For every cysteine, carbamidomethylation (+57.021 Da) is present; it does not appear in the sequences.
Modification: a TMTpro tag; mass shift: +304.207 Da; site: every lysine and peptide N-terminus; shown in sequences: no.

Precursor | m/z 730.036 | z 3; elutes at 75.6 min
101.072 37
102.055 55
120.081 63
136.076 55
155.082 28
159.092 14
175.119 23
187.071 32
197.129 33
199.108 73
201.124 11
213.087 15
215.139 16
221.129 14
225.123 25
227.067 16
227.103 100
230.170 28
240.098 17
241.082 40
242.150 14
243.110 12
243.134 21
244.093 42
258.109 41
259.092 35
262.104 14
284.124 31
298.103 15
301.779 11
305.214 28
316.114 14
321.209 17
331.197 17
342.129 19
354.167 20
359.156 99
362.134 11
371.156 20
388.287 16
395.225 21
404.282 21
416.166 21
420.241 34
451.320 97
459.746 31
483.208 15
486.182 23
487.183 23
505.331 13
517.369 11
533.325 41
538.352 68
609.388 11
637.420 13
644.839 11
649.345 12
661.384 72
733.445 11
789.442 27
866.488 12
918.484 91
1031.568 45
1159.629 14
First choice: DLQQEIQEGEIEIPEN
Posterior probability: 99%
Could also be: none found
Formula: C87[13C]7H151N21[15N]2O36; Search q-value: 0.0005; Organism: Arabidopsis thaliana
Interpreted peaks: y3 = 359.156; b5 = 918.484; b3 = 661.384; E immonium = 102.055; b6 = 1031.568; y2-18 = 244.093; b2 = 533.325; Q immonium = 101.072; b1 = 420.241; intact tag = 305.214; b4 = 789.442; y3-17 = 342.129; EGE-18 internal = 298.103; EGE internal = 316.114; b7 = 1159.629; y2 = 262.104; a2 = 505.331

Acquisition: The sample comes from Arabidopsis thaliana. Conditions of this sample: material: seedlings; medium: MS solid medium. Digestion protease: trypsin. Tandem mass spectra were obtained on Q Exactive HF by means of HCD fragmentation.